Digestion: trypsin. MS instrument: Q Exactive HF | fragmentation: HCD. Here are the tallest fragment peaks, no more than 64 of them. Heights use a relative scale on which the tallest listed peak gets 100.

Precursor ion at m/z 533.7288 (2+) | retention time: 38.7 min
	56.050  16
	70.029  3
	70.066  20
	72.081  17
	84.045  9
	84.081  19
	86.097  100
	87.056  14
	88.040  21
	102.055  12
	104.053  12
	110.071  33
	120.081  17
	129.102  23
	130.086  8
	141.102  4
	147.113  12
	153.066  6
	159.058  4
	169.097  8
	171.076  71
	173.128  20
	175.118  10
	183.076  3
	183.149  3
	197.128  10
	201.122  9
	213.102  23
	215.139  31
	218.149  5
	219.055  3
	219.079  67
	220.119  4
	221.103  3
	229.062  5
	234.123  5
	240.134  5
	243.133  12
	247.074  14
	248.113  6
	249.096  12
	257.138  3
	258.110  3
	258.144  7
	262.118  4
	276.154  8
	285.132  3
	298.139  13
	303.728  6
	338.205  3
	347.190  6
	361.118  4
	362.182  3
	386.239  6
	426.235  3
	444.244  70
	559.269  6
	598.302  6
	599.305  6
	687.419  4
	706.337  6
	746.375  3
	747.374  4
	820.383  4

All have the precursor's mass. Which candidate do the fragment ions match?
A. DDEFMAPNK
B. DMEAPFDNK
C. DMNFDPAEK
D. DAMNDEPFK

DMNFDPAEK, choice C.

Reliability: 99%
Ion assignments:
| m/z | ion |
|---|---|
| 70.066 | immonium P |
| 84.045 | immonium E-H2O |
| 84.081 | immonium K-NH3 |
| 87.056 | immonium N |
| 88.040 | a1+ |
| 102.055 | immonium E |
| 104.053 | immonium M |
| 120.081 | immonium F |
| 129.102 | y1-H2O+ |
| 130.086 | y1-NH3+ |
| 147.113 | y1+ |
| 219.079 | a2+ |
| 229.062 | b2-H2O+ |
| 247.074 | b2+ |
| 258.144 | y2-H2O+ |
| 276.154 | y2+ |
| 298.139 | internal PAE |
| 347.190 | y3+ |
| 361.118 | b3+ |
| 426.235 | y4-H2O+ |
| 444.244 | y4+ |
| 559.269 | y5+ |
| 706.337 | y6+ |
| 820.383 | y7+ |